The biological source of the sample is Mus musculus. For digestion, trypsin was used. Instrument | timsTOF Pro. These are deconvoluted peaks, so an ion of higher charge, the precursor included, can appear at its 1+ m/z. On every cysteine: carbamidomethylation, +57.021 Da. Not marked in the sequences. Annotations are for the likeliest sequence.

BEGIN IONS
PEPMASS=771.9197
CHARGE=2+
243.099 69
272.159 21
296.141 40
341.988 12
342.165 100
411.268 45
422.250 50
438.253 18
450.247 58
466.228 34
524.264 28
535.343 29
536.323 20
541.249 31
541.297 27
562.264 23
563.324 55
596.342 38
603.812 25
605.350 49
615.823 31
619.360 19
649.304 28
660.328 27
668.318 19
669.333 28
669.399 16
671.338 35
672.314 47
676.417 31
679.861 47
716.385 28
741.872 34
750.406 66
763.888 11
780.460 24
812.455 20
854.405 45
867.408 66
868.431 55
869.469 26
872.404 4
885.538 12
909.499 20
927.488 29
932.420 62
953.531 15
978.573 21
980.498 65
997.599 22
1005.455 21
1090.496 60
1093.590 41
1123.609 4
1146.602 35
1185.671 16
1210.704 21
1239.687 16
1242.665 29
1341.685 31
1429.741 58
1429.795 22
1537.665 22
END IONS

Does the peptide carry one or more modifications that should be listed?
No reportable modification.

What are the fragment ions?
867.408 -> y7, 980.498 -> y8 +L, 1093.590 -> y9 +L, 615.823 -> y10++ +H, 679.861 -> y11++ +Q, 1429.741 -> y12 +A, 450.247 -> b4, 563.324 -> b5 +L, 676.417 -> b6 +L, 1239.687 -> b11, 649.304 -> y5-H2O, 1341.685 -> y11-NH3, 671.338 -> y11-NH3++, 422.250 -> a4

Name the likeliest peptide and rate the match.
IAQHLLSLFTDER
Match probability: 99%

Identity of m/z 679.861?
The peak at m/z 679.861 comes from y11++, that is, the last 11 residues (QHLLSLFTDER), charge 2+.

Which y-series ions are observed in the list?
y7, y8, y9, y10, y11 and y12.

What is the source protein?
Maestro heat-like repeat family member 4 (Mroh4, G3X8W1), residues 788 to 800.